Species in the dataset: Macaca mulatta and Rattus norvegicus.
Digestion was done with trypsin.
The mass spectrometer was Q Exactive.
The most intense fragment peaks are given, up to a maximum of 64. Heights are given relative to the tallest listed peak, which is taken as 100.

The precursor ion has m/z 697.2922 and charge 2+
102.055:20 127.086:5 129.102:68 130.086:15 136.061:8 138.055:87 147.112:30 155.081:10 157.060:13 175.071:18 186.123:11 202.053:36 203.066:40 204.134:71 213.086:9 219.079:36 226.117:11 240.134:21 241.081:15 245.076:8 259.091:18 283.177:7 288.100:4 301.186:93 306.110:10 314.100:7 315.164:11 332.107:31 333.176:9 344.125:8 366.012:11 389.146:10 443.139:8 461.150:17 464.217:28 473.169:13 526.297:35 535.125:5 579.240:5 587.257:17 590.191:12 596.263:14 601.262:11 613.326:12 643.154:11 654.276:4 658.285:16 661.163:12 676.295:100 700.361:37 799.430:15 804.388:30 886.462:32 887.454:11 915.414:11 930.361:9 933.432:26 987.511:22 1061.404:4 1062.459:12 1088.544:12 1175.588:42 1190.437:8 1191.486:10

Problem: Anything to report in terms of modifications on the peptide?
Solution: No, none.

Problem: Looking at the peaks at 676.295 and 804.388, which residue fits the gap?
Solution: Difference 128.093, in line with lysine (K) (residue mass 128.095).

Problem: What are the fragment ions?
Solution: imm(E) 102.055, y1-H2O+ 129.102, y1-NH3+ 130.086, y1+ 147.112, a2+ 175.071, y2-H2O+ 186.123, b2+ 203.066, y2+ 204.134, int. PD 213.086, int. EE-H2O 241.081, int. DE 245.076, int. EE 259.091, b3-H2O+ 314.100, y3-H2O+ 315.164, b3+ 332.107, y3+ 333.176, int. PDM 344.125, b4-H2O+ 443.139, b4+ 461.150, y4+ 464.217, int. PDME 473.169, y5+ 579.240, y10-H2O++ 587.257, b5+ 590.191, y10++ 596.263, y6-H2O+ 658.285, y6+ 676.295, y7+ 804.388, y8-H2O+ 915.414, b8+ 930.361, y8+ 933.432, b9+ 1061.404, b10+ 1190.437

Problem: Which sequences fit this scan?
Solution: SDEEEKPDMEGK (0.99)
Another precursor seems to contribute: AM(+15.99)STTSVSSPQPGK, 2+, precursor 697.33. Ions: b2+ 219.079, y3+ 301.186, b3+ 306.110, y5+ 526.297, y6+ 613.326, y7+ 700.361, y8+ 799.430, y9+ 886.462, y10+ 987.511, y12+ 1175.588